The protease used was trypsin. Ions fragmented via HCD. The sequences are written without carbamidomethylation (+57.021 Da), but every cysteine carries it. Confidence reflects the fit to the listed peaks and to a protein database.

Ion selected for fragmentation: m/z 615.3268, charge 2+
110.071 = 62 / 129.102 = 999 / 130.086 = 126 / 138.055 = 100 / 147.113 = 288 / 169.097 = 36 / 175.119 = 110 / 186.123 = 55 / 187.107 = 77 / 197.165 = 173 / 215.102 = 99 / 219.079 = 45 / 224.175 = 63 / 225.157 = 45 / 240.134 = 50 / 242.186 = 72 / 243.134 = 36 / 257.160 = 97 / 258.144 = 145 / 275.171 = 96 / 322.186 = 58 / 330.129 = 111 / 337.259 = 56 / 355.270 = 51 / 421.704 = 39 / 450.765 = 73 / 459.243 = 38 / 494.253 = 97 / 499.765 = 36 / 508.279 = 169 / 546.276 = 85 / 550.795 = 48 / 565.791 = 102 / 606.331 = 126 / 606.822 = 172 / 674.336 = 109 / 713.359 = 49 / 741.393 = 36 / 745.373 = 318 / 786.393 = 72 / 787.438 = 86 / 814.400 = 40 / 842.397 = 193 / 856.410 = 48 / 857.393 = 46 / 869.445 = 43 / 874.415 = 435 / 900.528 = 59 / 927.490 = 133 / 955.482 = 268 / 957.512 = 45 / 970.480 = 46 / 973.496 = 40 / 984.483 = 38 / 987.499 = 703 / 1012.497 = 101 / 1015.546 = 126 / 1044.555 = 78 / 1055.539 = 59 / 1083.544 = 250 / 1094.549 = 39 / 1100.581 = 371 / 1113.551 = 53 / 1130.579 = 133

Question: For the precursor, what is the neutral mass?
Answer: That works out to 1228.639 Da: (m/z − 1.00728) × 2.

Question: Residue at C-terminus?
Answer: Residue: lysine (K).

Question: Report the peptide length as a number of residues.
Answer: A total of 10 residues.

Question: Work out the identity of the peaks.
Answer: y1 +K 147.113; y2 +Q 275.171; y6 787.438; y7 +L 900.528; y7^2 450.765; y8 +D 1015.546; y8^2 508.279; y9 +D 1130.579; y9^2 565.791; b2 +VD 215.102; b3 +D 330.129; b6 +LNR 713.359; b7 +E 842.397; b7^2 421.704; b8 +I 955.482; b9 +Q 1083.544; y1-H2O 129.102; y1-NH3 130.086; y2-H2O 257.160; y2-NH3 258.144; y8-NH3^2 499.765; y9-NH3 1113.551; a2 187.107; a7 814.400; a8 927.490; precursor-NH3^2 606.822

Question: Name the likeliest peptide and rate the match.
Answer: VDDLNREIQK
Confidence in the match: 0.99

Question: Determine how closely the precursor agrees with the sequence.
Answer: We calculate m/z 615.3279, so the error is -1.7 ppm.

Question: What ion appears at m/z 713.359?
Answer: The peak at m/z 713.359 belongs to b6, i.e. the first 6 residues (VDDLNR), charge 1+.

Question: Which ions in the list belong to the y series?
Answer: y1, y2, y6, y7, y8 and y9.